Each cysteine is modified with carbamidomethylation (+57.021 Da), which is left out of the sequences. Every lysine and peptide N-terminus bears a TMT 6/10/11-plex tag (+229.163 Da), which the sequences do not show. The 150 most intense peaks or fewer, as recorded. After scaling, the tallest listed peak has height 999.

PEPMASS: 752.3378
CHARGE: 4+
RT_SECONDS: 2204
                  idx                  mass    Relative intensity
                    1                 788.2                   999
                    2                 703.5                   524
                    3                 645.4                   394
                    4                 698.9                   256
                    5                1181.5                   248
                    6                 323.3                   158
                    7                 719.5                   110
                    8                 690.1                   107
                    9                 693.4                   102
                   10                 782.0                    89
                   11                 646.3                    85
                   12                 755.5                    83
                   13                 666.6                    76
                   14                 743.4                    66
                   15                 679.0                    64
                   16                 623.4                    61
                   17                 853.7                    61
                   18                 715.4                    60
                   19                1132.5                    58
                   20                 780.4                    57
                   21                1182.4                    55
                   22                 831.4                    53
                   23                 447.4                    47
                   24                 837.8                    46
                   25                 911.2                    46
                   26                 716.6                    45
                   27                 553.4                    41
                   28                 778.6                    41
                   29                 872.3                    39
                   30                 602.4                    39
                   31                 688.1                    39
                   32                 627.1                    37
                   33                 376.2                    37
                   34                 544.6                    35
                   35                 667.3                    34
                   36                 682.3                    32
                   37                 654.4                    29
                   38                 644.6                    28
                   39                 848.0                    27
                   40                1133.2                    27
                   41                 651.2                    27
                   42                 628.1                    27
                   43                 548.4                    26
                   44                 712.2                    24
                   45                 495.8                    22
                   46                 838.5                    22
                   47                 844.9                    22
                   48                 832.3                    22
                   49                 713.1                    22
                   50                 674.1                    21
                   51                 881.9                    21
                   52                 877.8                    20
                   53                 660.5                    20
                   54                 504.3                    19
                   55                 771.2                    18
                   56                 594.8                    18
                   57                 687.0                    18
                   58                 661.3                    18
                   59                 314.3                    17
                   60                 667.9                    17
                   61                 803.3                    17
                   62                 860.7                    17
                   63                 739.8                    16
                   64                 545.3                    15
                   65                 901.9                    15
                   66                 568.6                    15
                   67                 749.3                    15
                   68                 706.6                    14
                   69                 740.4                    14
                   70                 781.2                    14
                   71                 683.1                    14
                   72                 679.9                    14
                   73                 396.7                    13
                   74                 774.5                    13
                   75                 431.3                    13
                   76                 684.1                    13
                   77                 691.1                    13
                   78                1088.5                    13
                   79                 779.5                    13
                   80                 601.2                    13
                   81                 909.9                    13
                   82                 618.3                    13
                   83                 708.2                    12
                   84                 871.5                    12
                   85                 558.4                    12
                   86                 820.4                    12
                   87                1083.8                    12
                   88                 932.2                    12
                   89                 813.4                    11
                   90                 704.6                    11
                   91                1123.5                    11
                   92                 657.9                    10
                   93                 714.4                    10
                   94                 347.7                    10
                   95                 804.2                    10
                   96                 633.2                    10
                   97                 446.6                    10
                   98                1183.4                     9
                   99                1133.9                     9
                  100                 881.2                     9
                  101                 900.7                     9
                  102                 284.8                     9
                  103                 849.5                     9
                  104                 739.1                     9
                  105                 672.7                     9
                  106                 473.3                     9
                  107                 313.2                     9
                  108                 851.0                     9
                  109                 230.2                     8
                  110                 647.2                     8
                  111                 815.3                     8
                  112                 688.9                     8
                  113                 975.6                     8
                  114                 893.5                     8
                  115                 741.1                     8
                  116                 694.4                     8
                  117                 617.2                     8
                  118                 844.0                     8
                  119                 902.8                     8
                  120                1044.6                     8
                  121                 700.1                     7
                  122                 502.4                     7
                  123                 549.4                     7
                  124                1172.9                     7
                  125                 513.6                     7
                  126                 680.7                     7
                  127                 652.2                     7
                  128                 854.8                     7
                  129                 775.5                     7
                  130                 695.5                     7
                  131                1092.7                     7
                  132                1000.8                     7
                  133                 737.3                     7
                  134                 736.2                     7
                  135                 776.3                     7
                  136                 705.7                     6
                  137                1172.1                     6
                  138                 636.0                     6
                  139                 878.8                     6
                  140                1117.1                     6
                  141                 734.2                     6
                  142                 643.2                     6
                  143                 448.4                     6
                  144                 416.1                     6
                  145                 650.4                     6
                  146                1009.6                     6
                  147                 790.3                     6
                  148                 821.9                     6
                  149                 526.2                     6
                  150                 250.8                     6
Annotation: no ion series assigned
What it could be: no reliable match
Observed mass: 3005.322 Da

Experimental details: The sample is from Homo sapiens. Conditions of this sample: strain: HEK293T; material: cells; extract: phosphopeptide enrichment (Fe-NTA); fraction: 2. The proteins had been digested by trypsin. Precursors were fragmented using CID; instrument: Orbitrap Fusion Lumos. Fragments were measured at unit resolution, so match them within 0.5 m/z.